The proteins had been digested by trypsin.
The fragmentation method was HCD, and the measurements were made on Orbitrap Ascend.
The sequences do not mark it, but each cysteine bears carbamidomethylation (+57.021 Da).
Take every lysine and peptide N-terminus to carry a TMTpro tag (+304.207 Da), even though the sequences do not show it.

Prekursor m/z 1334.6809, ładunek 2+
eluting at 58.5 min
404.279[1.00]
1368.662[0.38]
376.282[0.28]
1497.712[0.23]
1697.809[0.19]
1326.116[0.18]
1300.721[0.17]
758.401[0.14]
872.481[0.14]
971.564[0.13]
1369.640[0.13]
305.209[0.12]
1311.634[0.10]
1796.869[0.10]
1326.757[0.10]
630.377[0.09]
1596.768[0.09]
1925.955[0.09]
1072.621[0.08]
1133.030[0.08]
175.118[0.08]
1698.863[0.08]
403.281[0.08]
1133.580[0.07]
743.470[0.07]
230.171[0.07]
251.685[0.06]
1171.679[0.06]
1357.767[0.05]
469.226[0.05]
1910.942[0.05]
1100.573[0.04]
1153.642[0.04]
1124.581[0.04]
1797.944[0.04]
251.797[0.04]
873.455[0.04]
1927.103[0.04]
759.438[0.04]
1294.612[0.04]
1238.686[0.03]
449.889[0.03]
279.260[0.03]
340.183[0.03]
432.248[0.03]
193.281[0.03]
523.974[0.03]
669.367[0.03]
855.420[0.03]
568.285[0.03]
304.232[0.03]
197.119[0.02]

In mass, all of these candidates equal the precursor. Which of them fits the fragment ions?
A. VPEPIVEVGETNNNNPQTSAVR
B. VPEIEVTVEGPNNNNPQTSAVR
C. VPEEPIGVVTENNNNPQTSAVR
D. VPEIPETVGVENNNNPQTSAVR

VPEIEVTVEGPNNNNPQTSAVR, labeled B. Matched b and y ions per candidate: 6 for A, 19 for B, 6 for C and 8 for D.

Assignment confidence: high
Marked peaks:
175.118  y1
432.248  y4
758.401  y7
1311.634  y12
1368.662  y13
1497.712  y14
1596.768  y15
1697.809  y16
1796.869  y17
1925.955  y18
404.279  b1
630.377  b3
743.470  b4
971.564  b6
1072.621  b7
1171.679  b8
1300.721  b9
1357.767  b10
1910.942  b15
855.420  y8-NH3
1294.612  y12-NH3
376.282  a1
340.183  int. PEI
469.226  int. PEIE